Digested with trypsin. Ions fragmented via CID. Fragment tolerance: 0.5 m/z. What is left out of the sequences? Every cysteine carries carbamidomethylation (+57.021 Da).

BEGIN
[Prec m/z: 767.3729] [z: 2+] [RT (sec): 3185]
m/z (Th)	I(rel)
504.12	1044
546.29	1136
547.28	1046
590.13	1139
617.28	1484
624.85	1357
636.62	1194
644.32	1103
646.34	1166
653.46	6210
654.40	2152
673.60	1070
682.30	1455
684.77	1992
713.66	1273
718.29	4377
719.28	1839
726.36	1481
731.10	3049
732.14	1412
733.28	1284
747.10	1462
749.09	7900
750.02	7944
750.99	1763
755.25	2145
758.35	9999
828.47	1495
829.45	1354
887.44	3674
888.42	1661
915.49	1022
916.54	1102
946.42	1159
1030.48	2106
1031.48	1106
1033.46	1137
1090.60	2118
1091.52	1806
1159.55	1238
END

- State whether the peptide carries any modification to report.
  Nope.

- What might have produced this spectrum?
  GLDGTGSDITLDDVR
Posterior probability: 99%
Other candidates: none in contention

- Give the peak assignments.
  y4 (504.12) | y5 (617.28) | y12^2 (624.85) | y13^2 (682.30) | y6 (718.29) | y6 13C (719.28) | prec-18^2 (758.35) | y8 (946.42) | b11 (1030.48) | b11 13C (1031.48) | y9 (1033.46) | y10 (1090.60) | y10 13C (1091.52)